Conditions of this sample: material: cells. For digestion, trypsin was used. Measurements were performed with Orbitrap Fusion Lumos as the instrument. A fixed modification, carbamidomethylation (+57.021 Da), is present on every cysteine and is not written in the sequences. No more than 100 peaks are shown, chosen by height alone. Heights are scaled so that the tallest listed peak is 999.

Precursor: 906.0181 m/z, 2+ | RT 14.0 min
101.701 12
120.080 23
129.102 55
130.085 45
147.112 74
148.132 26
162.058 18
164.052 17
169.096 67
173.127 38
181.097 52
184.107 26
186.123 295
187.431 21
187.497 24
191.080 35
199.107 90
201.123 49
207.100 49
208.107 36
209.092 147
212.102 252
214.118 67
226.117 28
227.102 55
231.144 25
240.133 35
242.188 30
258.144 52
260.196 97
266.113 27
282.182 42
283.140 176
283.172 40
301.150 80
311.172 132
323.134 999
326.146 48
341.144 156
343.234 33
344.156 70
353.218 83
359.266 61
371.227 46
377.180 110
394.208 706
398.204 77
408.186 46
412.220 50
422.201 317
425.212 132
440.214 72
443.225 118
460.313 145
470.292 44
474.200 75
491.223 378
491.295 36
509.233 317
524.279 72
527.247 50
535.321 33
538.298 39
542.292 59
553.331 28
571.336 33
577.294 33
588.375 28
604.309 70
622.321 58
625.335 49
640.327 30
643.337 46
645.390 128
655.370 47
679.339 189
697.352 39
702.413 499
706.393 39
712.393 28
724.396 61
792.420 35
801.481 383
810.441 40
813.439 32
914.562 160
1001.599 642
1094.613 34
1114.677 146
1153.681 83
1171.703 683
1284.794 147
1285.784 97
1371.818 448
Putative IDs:
#1 EPNVSLGISIVGGQTVIK [0.99]
Chemical formula: C80H139N21O26
Calculated monoisotopic mass: 1810.0200 Da
Matched intensity: 72%
Bonds covered: 16 of 17
Precursor neutral mass: 1810.022 Da
Order not fixed by the main ion series: E1-P2
Marked peaks: 129.102 (y1-H2O), 130.085 (y1-NH3), 147.112 (y1), 173.127 (internal SL-CO), 184.107 (internal PN-CO), 186.123 (internal NV-CO), 199.107 (a2), 201.123 (internal SL), 209.092 (b2-H2O), 212.102 (internal PN), 214.118 (internal NV), 227.102 (b2), 240.133 (internal SLG-H2O), 242.188 (y2-H2O), 258.144 (internal SLG), 260.196 (y2), 283.140 (internal NVS-H2O), 301.150 (internal NVS), 311.172 (internal PNV), 323.134 (b3-H2O), 341.144 (b3), 344.156 (internal GGQT), 359.266 (y3), 371.227 (internal SLGI), 398.204 (internal PNVS), 412.220 (a4), 422.201 (b4-H2O), 440.214 (b4), 460.313 (y4), 509.233 (b5-H2O), 527.247 (b5), 571.336 (y5-NH3), 588.375 (y5), 622.321 (b6-H2O), 640.327 (b6), 645.390 (y6), 679.339 (b7-H2O), 697.352 (b7), 702.413 (y7), 792.420 (b8-H2O), 801.481 (y8), 810.441 (b8), 914.562 (y9), 1001.599 (y10), 1114.677 (y11), 1153.681 (y12-H2O), 1171.703 (y12), 1284.794 (y13), 1371.818 (y14)